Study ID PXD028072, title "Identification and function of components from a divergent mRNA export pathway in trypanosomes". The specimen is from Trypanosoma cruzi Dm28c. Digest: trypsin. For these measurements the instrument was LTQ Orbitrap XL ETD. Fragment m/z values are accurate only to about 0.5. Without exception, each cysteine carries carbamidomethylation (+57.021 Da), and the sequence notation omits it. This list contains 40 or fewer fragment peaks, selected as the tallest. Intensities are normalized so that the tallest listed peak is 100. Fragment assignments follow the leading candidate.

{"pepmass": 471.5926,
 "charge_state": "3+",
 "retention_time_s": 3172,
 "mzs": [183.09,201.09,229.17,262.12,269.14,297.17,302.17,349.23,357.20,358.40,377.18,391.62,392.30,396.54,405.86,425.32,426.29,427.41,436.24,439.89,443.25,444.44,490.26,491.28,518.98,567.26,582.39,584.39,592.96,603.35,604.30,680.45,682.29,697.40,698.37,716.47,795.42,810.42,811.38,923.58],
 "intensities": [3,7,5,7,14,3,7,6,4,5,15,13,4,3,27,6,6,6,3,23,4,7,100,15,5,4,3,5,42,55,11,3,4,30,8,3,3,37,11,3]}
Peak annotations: 262.12 [y2], 377.18 [y3], 490.26 [y4], 603.35 [y5], 302.17 [y5(2+)], 716.47 [y6], 592.96 [y10(2+)], 229.17 [b2], 357.20 [b3], 697.40 [b6], 349.23 [b6(2+)], 810.42 [b7], 405.86 [b7(2+)], 923.58 [b8], 518.98 [b9(2+)], 436.24 [b4-H2O], 201.09 [a2], 491.28 [y4 M+1], 604.30 [y5 M+1], 698.37 [b6 M+1], 811.38 [b7 M+1]
Best match: DLKPENLLLDS[Formyl]K
Posterior probability: 0.90
PTMs: formylation on S11; Chemical formula: C62H105N15O22; Calculated mass: 1411.7559 Da; Bond coverage: 7 of 11; Measured neutral mass: 1411.756 Da; Residues the ladder does not order: D1-L2, P4-N6, S11-K12